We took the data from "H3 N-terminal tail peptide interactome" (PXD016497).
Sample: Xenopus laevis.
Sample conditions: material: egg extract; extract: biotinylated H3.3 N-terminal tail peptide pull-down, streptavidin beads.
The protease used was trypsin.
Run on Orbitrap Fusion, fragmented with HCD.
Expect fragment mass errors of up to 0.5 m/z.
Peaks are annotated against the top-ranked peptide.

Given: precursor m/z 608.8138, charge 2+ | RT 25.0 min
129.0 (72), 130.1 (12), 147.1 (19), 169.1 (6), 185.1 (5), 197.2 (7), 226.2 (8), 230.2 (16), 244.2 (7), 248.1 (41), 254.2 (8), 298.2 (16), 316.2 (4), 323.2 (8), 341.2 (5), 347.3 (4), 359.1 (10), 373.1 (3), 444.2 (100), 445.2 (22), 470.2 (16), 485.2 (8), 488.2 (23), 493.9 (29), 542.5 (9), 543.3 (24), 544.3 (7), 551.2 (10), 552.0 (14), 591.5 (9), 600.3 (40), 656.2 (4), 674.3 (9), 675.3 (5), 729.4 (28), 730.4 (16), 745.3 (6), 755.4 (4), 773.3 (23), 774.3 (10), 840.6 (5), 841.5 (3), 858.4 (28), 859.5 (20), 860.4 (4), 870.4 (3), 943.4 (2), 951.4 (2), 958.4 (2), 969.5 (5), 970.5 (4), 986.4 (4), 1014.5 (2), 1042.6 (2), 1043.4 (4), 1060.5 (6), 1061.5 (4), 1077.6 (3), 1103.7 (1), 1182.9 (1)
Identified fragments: 147.1 is y1, 248.1 is y2, 347.3 is y3, 444.2 is y4, 543.3 is y5, 729.4 is y6, 858.4 is y7, 986.4 is y8, 493.9 is y8^2+, 551.2 is y9^2+, 359.1 is b3, 488.2 is b4, 674.3 is b5, 773.3 is b6, 870.4 is b7, 129.0 is y1-H2O, 230.2 is y2-H2O, 341.2 is b3-H2O, 470.2 is b4-H2O, 656.2 is b5-H2O, 755.4 is b6-H2O, 951.4 is b8-H2O, 745.3 is a6, 445.2 is y4 isotope, 544.3 is y5 isotope, 730.4 is y6 isotope, 774.3 is b6 isotope
Candidates:
1. DDKEWVPVTK, probability 99%
Intensity explained: 69%; Bond coverage: 9 of 9; Observed mass: 1215.613 Da; Order taken from the database: none